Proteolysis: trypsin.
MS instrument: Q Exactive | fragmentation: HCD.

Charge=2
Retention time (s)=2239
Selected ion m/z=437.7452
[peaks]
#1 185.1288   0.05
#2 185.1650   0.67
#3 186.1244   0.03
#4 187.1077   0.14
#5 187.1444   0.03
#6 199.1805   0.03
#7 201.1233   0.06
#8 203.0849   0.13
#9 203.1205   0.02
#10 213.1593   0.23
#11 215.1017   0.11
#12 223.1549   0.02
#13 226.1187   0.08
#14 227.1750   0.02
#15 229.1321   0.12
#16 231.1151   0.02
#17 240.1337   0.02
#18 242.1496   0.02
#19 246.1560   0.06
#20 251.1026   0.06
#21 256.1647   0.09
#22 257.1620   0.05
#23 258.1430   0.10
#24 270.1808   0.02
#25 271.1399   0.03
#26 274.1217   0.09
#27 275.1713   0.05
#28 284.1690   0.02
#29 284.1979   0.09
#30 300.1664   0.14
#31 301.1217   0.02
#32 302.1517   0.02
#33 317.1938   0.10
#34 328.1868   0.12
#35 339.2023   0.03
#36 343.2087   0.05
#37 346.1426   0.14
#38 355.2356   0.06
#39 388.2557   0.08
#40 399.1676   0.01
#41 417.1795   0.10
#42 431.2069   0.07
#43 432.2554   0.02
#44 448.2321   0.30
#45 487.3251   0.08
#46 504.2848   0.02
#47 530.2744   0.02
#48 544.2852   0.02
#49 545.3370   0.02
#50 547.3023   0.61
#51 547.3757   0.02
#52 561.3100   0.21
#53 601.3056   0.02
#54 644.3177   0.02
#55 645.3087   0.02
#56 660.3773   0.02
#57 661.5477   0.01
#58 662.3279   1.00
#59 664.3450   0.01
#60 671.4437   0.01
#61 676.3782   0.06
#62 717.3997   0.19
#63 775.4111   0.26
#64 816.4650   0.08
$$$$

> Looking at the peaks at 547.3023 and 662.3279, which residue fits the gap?
Delta = 115.0256; match: aspartate (D) (residue mass 115.0269).

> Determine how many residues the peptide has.
A total of 8 residues.

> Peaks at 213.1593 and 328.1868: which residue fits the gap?
The match is aspartate (D): gap 115.0275, residue mass 115.0269.

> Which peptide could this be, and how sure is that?
VLDVMAAR (prob. 0.99)

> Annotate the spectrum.
246.1560	y2
317.1938	y3
448.2321	y4
547.3023	y5
662.3279	y6
775.4111	y7
213.1593	b2
328.1868	b3
229.1321	y2-NH3
300.1664	y3-NH3
431.2069	y4-NH3
530.2744	y5-NH3
644.3177	y6-H2O
185.1650	a2
187.1077	internal-DV-CO
203.0849	internal-MA
203.1205	internal-VM-CO
215.1017	internal-DV
231.1151	internal-VM
274.1217	internal-MAA
302.1517	internal-VMA
346.1426	internal-DVM
417.1795	internal-DVMA